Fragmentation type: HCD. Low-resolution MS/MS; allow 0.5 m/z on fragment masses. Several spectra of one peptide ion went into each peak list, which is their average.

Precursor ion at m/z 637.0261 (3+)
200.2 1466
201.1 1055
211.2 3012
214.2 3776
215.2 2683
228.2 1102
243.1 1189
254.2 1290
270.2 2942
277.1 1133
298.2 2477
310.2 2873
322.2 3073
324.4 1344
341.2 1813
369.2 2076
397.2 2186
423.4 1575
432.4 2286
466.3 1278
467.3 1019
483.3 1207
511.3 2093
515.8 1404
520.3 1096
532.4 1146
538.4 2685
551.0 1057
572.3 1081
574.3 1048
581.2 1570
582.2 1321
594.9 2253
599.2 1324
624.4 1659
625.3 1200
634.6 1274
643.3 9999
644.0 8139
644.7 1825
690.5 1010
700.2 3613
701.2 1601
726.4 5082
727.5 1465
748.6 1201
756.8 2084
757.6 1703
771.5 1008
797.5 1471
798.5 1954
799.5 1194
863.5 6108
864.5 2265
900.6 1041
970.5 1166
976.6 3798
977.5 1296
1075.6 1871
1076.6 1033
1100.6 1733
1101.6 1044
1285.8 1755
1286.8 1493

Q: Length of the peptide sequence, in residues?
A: 18 residues.

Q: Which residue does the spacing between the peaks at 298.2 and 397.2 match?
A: That is a gap of 99.0, so it matches valine (V) (residue mass 99.1).

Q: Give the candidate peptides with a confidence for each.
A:
- Q(-17.03)WVNLPLVLHGASGL(+6.02)STK	secure

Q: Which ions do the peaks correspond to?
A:
726.4 y8
863.5 y9
432.4 y9(2+)
976.6 y10
1075.6 y11
538.4 y11(2+)
594.9 y12(2+)
1285.8 y13
643.3 y13(2+)
756.8 y15(2+)
298.2 b2
397.2 b3
624.4 b5
634.6 y13-18(2+)
270.2 a2
369.2 a3
483.3 a4
511.3 b4 or y5
700.2 y14(2+) or b13(2+)
727.5 y8 13C
864.5 y9 13C
977.5 y10 13C
1076.6 y11 13C
1286.8 y13 13C

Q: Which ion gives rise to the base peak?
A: It is y13(2+) at m/z 643.3: the last 13 residues (PLVLHGASGLSTK), charge 2+.

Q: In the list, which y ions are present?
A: y8, y9, y10, y11, y12, y13 and y15.

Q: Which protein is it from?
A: D-tagatose-1,6-bisphosphate aldolase subunit GatY (gatY, P0C8J6), residues 199 to 216.